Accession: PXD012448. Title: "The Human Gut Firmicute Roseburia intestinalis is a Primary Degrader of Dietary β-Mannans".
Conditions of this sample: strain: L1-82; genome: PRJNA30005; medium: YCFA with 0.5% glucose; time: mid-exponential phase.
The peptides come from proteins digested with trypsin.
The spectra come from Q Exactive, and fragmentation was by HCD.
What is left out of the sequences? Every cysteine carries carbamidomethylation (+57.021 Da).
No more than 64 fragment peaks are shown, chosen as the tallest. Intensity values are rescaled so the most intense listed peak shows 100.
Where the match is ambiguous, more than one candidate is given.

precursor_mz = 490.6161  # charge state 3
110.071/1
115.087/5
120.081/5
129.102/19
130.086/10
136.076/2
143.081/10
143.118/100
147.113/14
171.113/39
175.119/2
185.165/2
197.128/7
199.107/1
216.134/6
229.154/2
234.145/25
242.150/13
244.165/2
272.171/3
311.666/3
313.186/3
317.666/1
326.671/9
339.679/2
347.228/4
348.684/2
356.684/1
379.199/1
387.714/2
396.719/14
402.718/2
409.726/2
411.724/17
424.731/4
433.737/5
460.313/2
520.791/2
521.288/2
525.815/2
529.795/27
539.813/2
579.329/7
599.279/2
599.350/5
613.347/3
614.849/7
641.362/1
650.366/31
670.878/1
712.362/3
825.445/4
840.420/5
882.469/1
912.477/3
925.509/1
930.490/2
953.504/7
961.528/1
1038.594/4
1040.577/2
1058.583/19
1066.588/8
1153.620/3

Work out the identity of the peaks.
147.113: y1 | 234.145: y2 | 347.228: y3 | 460.313: y4 | 961.528: y8 | 1058.583: y9 | 529.795: y9++ | 579.329: y10++ | 614.849: y11++ | 650.366: y12++ | 171.113: b2 | 242.150: b3 | 313.186: b4 | 129.102: y1-H2O | 130.086: y1-NH3 | 216.134: y2-H2O | 1040.577: y9-H2O | 520.791: y9-H2O++ | 641.362: y12-H2O++ | 143.118: a2 | 115.087: int. AA-CO | 143.081: int. AA | 197.128: int. VP | 599.279: int. PSREE | 712.362: int. PSREEL | 521.288: y9-H2O++ isotope

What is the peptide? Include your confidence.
{"AVAAVPSREELLSK": "99%"}

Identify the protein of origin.
Large ribosomal subunit protein uL10 (rplJ, C7G6S3), residues 124 to 137.

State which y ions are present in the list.
y1, y2, y3, y4, y8, y9, y10, y11 and y12.

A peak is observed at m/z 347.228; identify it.
m/z 347.228 is labelled y3, which refers to the last 3 residues (LSK), charge 1+.

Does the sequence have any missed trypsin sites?
1 altogether: after R8.